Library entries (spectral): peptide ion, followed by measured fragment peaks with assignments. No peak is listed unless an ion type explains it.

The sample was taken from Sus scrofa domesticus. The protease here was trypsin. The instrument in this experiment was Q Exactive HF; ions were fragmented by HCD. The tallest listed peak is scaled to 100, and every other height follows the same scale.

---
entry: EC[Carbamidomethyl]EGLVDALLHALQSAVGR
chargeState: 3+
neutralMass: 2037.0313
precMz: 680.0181
mz: [187.072,209.104,232.142,251.151,262.086,272.071,286.140,290.081,300.157,322.188,399.223,401.113,458.134,469.763,489.282,526.306,571.220,617.340,618.361,675.878,725.412,730.417,801.457,810.467,810.969,865.980,874.991,875.489,938.520,1051.608,1164.685]
intensity: [12,11,11,10,11,86,20,22,18,14,14,9,50,45,19,11,13,18,25,33,39,47,89,21,24,11,16,22,100,39,10]
ion: ["int EG","int HA","y(2)","int LH","a(2)","b(2)-H2O","int VDA","b(2)","int EGL","int LHA","int EGLV","b(3)-H2O","b(4)-H2O","y(9)²⁺","y(5)","y(10)²⁺","b(5)-H2O","y(6)","y(12)²⁺","y(13)²⁺","y(14)²⁺","y(7)","y(8)","y(16)²⁺","y(16)²⁺+i","y(17)-H2O²⁺","y(17)²⁺","y(17)²⁺+i","y(9)","y(10)","y(11)"]
Conf.: 99%

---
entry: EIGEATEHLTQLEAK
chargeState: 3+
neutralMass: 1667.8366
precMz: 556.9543
mz: [129.103,130.087,147.113,159.077,187.072,200.140,215.139,218.150,225.124,243.134,251.150,258.109,329.182,347.195,368.157,460.277,470.267,534.789,585.314,588.338,611.824,620.831,676.350,689.383,704.857,705.360,713.863,802.468,939.526,1068.569,1209.583]
intensity: [23,13,24,19,69,10,100,57,26,9,9,11,14,12,10,15,39,8,23,9,11,54,8,42,10,12,47,38,26,10,10]
ion: ["y(1)-H2O","y(1)-NH3","y(1)","int GE-CO","int GE","y(2)-H2O","a(2)","y(2)","b(2)-H2O","b(2)","int HL","int GEA","y(3)-H2O","y(3)","int TEH","y(4)","y(8)²⁺","y(9)²⁺","y(10)²⁺","y(5)","y(11)-H2O²⁺","y(11)²⁺","y(12)-H2O²⁺","y(6)","y(13)-H2O²⁺","y(13)-H2O²⁺+i","y(13)²⁺","y(7)","y(8)","y(9)","b(11)"]
Conf.: 99%